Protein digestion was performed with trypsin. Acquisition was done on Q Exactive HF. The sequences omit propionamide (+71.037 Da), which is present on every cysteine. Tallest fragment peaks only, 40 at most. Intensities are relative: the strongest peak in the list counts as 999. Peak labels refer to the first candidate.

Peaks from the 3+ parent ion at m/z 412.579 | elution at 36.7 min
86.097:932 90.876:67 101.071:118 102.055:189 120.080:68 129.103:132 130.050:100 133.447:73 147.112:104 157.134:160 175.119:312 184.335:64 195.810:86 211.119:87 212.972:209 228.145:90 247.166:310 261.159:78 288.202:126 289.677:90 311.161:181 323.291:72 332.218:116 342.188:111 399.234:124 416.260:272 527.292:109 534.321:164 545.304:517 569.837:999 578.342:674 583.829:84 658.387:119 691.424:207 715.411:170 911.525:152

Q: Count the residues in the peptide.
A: Number of residues: 11.

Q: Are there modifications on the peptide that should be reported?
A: No, nothing to report.

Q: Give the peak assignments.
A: y1+ +R at 175.119; y2+ +L at 288.202; y3+ +Q at 416.260; y4+ +E at 545.304; y5+ +L at 658.387; y6+ +G at 715.411; y8+ +PV at 911.525; y9++ +R at 534.321; y10++ +A at 569.837; b5++ at 261.159; b6+ +G at 578.342; b6++ at 289.677; b7+ +L at 691.424; y3-NH3+ at 399.234; y4-H2O+ at 527.292; AR internal at 228.145; imm. L/I at 86.097; imm. Q at 101.071; imm. E at 102.055

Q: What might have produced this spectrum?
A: {"PARPVGLEQLR": "very strong"}

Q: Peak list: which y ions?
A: y1, y2, y3, y4, y5, y6, y8, y9 and y10.